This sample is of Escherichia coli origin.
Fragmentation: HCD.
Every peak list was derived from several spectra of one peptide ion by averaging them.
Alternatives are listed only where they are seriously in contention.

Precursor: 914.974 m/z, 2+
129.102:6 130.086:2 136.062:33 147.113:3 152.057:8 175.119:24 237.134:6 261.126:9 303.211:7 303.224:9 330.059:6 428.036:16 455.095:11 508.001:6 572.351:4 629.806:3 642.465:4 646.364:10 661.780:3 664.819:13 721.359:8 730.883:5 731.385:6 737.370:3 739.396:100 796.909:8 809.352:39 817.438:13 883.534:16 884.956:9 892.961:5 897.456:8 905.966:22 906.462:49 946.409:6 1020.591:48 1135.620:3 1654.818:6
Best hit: VHDGERDHPTIALVNR (prob. 0.99)
PTMs: none
Share of listed intensity explained: 69%
Source protein: Molybdenum cofactor guanylyltransferase (mobA, P32173)
Residues: 125-140
Taxon: Escherichia coli
Ion assignments: 175.119 = y1+; 237.134 = b2+; 572.351 = y5+; 646.364 = y11++; 664.819 = b12++; 721.359 = b13++; 730.883 = y13-NH3++; 731.385 = y13-NH3++ isotope; 739.396 = y13++; 796.909 = y14++; 809.352 = b7+; 883.534 = y8+; 905.966 = precursor-H2O++; 906.462 = precursor-NH3++; 946.409 = b8+; 1020.591 = y9+; 1135.620 = y10+; 1654.818 = b15+